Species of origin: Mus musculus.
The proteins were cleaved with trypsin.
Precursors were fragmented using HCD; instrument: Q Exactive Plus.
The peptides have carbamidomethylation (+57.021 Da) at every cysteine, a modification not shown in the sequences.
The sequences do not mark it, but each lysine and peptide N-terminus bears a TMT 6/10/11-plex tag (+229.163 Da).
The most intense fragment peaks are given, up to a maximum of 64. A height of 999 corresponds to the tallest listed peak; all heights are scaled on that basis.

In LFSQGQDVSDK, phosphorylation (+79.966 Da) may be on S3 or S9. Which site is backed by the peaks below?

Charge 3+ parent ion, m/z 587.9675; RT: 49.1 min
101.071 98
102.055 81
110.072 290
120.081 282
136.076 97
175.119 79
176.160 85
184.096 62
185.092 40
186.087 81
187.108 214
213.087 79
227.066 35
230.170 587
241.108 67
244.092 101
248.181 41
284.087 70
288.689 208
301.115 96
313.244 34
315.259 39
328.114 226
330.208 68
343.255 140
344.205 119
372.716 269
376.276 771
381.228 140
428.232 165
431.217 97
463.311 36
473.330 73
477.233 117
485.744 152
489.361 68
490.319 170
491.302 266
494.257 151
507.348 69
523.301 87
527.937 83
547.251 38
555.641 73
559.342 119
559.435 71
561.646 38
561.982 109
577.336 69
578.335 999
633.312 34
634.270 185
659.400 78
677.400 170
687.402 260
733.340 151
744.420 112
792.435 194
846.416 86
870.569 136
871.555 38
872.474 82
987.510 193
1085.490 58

Localized to S3: LFS[Phospho]QGQDVSDK. The modification must be on S3, not on S9, to fit y3+ at 578.335, y4+ at 677.400 and y5+ at 792.435.

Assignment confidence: 0.99
Peak annotations: 101.071 imm Q | 120.081 imm F | 186.087 int(QG) | 187.108 int(VS) | 230.170 tag ion | 244.092 int(QD) | 301.115 int(GQD) | 315.259 a1+ | 343.255 b1+ | 376.276 y1+ | 490.319 b2+ | 491.302 y2+ | 559.342 b3-H3PO4+ | 578.335 y3+ | 659.400 y4-H2O+ | 677.400 y4+ | 687.402 b4-H3PO4+ | 744.420 b5-H3PO4+ | 792.435 y5+ | 872.474 b6-H3PO4+ | 987.510 b7-H3PO4+ | 1085.490 b7+